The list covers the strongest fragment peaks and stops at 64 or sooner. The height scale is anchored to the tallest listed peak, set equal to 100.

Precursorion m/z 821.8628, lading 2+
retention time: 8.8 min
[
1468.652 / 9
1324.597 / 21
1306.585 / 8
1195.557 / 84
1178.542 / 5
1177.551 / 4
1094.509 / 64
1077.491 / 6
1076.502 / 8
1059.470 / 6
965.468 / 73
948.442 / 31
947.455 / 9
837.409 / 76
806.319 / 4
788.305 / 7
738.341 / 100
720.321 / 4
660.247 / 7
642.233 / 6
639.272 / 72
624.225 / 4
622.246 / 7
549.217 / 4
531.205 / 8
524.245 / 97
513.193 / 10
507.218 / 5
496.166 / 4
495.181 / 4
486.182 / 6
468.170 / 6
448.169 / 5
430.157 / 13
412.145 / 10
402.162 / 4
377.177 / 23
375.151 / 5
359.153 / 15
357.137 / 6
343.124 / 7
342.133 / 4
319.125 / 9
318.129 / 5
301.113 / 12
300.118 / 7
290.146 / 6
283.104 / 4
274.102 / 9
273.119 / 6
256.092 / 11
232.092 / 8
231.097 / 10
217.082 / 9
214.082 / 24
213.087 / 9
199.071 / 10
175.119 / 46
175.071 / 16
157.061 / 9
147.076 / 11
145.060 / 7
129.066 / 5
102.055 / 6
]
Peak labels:
175.119 → y1
290.146 → y2
377.177 → y3
524.245 → y4
639.272 → y5
738.341 → y6
837.409 → y7
965.468 → y8
1094.509 → y9
1195.557 → y10
1324.597 → y11
1468.652 → y13
175.071 → b2
232.092 → b3
319.125 → b4
448.169 → b5
549.217 → b6
806.319 → b8
273.119 → y2-NH3
507.218 → y4-NH3
622.246 → y5-NH3
947.455 → y8-H2O
948.442 → y8-NH3
1076.502 → y9-H2O
1077.491 → y9-NH3
1177.551 → y10-H2O
1306.585 → y11-H2O
157.061 → b2-H2O
214.082 → b3-H2O
301.113 → b4-H2O
430.157 → b5-H2O
531.205 → b6-H2O
660.247 → b7-H2O
788.305 → b8-H2O
147.076 → a2
145.060 → internal SG
199.071 → internal SE-H2O
213.087 → internal ET-H2O
217.082 → internal SE
231.097 → internal ET
256.092 → internal GSE-H2O
274.102 → internal GSE
300.118 → internal SET-H2O
318.129 → internal SET
359.153 → internal TEQ
375.151 → internal GSET
102.055 → imm. E
Putative peptide: SSGSETEQVVDFSDR (99%)
PTMs: none | Elemental formula: C66H103N19O30 | Cleavages seen: 13 of 14 | Measured neutral mass: 1641.711 Da

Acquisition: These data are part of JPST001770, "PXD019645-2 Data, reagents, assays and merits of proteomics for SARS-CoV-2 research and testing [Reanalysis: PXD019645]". Proteins were subjected to digestion with trypsin. These spectra were measured on Orbitrap Fusion Lumos.